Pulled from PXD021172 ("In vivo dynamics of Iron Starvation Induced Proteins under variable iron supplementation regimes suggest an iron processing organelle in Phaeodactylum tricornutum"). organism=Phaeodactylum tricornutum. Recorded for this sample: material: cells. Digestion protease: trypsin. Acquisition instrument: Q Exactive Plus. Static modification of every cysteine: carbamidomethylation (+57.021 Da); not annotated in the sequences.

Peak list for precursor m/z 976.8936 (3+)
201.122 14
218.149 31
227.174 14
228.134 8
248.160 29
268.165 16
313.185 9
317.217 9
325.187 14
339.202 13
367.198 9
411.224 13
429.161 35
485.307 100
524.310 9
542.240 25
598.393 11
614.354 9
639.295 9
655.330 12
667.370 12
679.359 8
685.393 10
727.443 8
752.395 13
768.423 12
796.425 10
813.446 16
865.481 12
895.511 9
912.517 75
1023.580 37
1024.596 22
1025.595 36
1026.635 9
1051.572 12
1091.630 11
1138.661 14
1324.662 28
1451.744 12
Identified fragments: y2 218.149, y3 317.217, y5 485.307, y6 598.393, y7 727.443, y9 912.517, y10 1025.595, y11 1138.661, b6 614.354, b7 685.393, b8 813.446, b10 1023.580, b14 1451.744, y2-NH3 201.122, b3-H2O 325.187, b7-H2O 667.370, b8-NH3 796.425, int. LL 227.174, int. PAV 268.165, int. QPL 339.202, int. ELPA 411.224, int. PSDE 429.161, int. PLPSDE 639.295, int. PSDELL 655.330
What it could be:
* LTQIGTAQPLPSDELLLILGQELPAVAK	high
Mods: none; Formula: C133H226N32O41; Monoisotopic mass: 2927.6583 Da; Bond coverage: 13 of 27; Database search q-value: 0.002; Protein: Uncharacterized protein (PTTT1_LOCUS29777, A0A8J9TPZ3); Protein positions: 46-73; Cleavage: one end was not made by the enzyme; Residues whose order the peaks leave open: L1-T6, P9-L10, P11-E14, G20-Q21, P24-A25, A27-K28